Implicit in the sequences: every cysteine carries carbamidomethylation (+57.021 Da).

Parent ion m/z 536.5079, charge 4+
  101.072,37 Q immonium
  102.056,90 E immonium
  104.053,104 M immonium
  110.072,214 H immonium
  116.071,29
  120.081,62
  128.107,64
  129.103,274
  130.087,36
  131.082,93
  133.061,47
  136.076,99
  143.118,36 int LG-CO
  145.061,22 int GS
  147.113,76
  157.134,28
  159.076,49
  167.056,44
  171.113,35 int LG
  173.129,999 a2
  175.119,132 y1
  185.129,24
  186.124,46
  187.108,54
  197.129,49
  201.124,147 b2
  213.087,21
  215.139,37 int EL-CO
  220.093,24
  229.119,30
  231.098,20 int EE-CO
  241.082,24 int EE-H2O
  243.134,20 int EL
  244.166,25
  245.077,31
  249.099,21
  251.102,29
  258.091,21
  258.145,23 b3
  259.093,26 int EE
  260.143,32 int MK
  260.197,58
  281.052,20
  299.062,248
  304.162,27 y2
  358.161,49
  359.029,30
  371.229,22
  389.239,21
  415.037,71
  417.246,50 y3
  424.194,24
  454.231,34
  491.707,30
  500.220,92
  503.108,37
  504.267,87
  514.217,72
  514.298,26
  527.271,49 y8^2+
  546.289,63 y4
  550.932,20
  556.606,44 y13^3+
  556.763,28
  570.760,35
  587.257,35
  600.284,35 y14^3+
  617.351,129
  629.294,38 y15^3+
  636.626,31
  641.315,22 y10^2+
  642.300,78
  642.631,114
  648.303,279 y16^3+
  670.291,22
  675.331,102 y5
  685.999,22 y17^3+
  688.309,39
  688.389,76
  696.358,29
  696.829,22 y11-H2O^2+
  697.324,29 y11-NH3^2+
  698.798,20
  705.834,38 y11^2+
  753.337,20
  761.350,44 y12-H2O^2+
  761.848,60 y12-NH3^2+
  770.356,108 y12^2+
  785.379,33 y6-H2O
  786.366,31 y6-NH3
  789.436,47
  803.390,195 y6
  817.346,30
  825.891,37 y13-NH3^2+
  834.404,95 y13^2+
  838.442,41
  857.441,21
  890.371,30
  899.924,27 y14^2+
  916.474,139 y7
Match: SLGSMKEENNHLQEELER (99%)
Modified residues: none | Chemical formula: C87H143N27O34S | Monoisotopic mass: 2142.0011 Da | Bond coverage: 16 of 17 | Taxon: Homo sapiens | Precursor neutral mass: 2142.002 Da
Likely interfering peptide: SAQHYTETALDEIK/3 at m/z 535.93, with 147.113 (y1); 159.076 (b2); 260.197 (y2); 389.239 (y3); 424.194 (b4); 504.267 (y4); 587.257 (b5); 617.351 (y5); 688.309 (b6); 688.389 (y6); 789.436 (y7); 817.346 (b7)

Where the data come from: Taxonomy: Homo sapiens. Sample conditions: material: bladder tissue; method: LC-MS/MS, Q Exactive HF. Protein cleavage by trypsin. The technique used to fragment the peptides was HCD.